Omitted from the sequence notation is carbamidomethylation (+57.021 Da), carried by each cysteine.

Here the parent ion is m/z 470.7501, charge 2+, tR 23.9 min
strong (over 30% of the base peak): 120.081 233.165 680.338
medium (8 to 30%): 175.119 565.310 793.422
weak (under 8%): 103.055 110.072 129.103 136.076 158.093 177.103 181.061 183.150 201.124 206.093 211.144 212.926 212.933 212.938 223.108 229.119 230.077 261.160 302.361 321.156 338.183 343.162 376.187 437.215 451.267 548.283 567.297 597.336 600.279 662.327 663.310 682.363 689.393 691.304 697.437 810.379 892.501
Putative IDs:
  FIDNIYR (confidence 0.99)
PTMs: none
Precursor error: +4.5 ppm
From protein: ATP synthase subunit beta (atpD, Q5ZRA1)
Position in protein: 239-245
Neutral mass: 939.486 Da
Peptide ends: one end was not made by the enzyme
Residues the ladder does not order: none
Ions assigned:
- immonium F, 120.081
- immonium Y, 136.076
- y1-NH3, 158.093
- y1, 175.119
- internal ID-CO, 201.124
- internal ID, 229.119
- internal DN, 230.077
- a2, 233.165
- b2, 261.160
- y2-NH3, 321.156
- y2, 338.183
- internal IDN, 343.162
- b3, 376.187
- y3, 451.267
- y4-NH3, 548.283
- y4, 565.310
- y5-H2O, 662.327
- y5-NH3, 663.310
- y5, 680.338
- y6, 793.422

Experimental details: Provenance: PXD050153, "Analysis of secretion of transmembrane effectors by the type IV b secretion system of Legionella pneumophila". The sample derives from Legionella pneumophila. Digestion protease: trypsin. The instrument in this experiment was Q Exactive; ions were fragmented by HCD.